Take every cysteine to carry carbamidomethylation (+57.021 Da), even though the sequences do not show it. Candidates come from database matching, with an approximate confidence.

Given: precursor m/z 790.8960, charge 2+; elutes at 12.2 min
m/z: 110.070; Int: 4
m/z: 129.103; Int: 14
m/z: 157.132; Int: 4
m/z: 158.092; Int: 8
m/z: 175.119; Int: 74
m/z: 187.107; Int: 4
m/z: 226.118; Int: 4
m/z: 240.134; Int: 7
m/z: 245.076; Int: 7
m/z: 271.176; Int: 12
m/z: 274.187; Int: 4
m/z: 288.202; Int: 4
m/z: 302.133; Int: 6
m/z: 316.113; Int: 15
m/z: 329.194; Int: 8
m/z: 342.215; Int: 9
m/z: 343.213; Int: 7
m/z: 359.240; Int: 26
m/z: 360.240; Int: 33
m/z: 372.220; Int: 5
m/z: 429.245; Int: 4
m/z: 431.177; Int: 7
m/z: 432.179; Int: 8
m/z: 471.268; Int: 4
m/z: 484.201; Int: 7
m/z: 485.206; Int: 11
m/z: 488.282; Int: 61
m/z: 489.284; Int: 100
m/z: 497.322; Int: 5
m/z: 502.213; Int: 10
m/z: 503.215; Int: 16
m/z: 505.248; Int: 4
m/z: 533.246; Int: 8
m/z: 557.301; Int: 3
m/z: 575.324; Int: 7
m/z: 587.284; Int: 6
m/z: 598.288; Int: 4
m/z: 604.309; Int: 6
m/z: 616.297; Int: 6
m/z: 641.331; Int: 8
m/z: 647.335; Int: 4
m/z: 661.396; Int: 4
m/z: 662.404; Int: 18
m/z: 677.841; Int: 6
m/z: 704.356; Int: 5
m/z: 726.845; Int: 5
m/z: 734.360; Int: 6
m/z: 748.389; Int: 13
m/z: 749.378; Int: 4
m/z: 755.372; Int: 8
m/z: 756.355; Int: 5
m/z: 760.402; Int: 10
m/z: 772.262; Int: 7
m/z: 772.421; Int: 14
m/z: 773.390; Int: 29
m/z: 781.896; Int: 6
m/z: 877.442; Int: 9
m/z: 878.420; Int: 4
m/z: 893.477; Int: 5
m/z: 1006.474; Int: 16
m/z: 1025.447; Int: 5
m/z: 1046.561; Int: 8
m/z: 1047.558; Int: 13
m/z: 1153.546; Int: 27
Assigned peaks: 129.103 y1-H2O, 343.213 y3-NH3, 360.240 y3, 557.301 b5-H2O, 575.324 b5, 641.331 y11++, 647.335 y6, 704.356 b6, 734.360 y13++, 748.389 y7, 781.896 precursor-H2O++, 877.442 y8, 1006.474 y9, 1153.546 y10
What it could be: {"LGEKFEETTADGRK": 0.99}
Matched intensity: 20%
Backbone bonds with an ion: 8 of 13
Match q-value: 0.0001
Protein: Fatty acid-binding protein 5 (FABP5, P55052)
Protein's organism: Bos taurus
Neutral mass: 1579.777 Da
Residues whose order the peaks leave open: G2-E3, T9-D11, G12-K14

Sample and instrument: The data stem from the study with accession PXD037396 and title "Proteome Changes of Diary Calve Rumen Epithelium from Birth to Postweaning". Sample species: Bos taurus. Recorded for this sample: strain: Holstein; material: rumen epithelium. The proteins were cleaved with trypsin. The instrument in this experiment was Q Exactive HF; ions were fragmented by HCD.